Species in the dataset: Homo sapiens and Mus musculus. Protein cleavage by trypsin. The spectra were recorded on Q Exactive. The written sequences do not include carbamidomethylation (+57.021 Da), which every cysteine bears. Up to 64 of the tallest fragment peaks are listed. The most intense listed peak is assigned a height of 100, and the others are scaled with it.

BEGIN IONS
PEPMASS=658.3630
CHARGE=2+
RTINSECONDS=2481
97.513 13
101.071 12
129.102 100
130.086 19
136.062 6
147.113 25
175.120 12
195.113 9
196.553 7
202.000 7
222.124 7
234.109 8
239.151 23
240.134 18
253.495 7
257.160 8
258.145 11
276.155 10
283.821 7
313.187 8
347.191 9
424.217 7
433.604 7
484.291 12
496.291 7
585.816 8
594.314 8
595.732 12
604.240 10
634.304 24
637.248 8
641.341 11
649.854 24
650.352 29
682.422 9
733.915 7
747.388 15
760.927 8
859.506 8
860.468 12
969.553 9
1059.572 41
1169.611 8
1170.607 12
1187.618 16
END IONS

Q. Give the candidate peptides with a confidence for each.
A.
- KQAQILASEAEK | 0.99

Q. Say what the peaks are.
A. 101.071 imm Q; 129.102 y1-H2O; 130.086 y1-NH3; 147.113 y1; 239.151 b2-H2O; 240.134 b2-NH3; 257.160 b2; 258.145 y2-H2O; 276.155 y2; 313.187 int. AQI; 347.191 y3; 594.314 y11²⁺; 634.304 y6; 649.854 p-NH3²⁺; 650.352 p-NH3²⁺+i; 682.422 b6; 747.388 y7; 860.468 y8; 1059.572 y10; 1169.611 b11; 1170.607 y11-NH3; 1187.618 y11

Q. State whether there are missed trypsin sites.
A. The missed-cleavage count is 1, with no cut after K1.

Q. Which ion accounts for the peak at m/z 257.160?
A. The m/z 257.160 peak is b2, meaning the first 2 residues (KQ), charge 1+.